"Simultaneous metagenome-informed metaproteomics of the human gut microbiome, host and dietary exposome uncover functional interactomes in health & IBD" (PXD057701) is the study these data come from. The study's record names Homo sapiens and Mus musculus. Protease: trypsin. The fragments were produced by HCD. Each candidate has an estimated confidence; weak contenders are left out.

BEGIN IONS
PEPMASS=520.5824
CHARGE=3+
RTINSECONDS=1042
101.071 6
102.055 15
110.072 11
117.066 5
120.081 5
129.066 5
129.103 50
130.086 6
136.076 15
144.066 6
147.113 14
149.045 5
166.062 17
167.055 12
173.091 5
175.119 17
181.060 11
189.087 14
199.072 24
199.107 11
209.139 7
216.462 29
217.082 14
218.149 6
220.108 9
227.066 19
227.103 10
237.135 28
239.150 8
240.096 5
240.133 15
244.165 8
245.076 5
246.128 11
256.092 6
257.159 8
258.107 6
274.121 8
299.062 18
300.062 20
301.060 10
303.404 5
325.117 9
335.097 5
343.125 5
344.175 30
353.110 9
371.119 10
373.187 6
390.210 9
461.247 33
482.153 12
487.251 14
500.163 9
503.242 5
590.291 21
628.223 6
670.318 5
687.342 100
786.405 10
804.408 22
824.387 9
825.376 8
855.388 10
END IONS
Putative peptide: EDGSEQKVPEATNR [confident, 99%]
Mods: none
Calculated mass: 1558.7223 Da
Precursor mass error: +1.9 ppm
Matched intensity: 38%
Backbone bonds with an ion: 7 of 13
Protein's organism: Mus musculus
Observed mass: 1558.725 Da
Peptide ends: one end was not made by the enzyme
Order not shown by the fragments: E1-D2, G3-K7, T12-N13
Ion assignments: 101.071 [Imm-Q]; 102.055 [a1]; 175.119 [y1]; 217.082 [a2]; 227.066 [b2-18]; 245.076 [b2]; 344.175 [y6^2]; 371.119 [b4-18]; 373.187 [y3-17]; 390.210 [y3]; 461.247 [y4]; 500.163 [b5-18]; 590.291 [y5]; 628.223 [b6-18]; 670.318 [y6-17]; 687.342 [y6]; 786.405 [y7]; 855.388 [b8-18]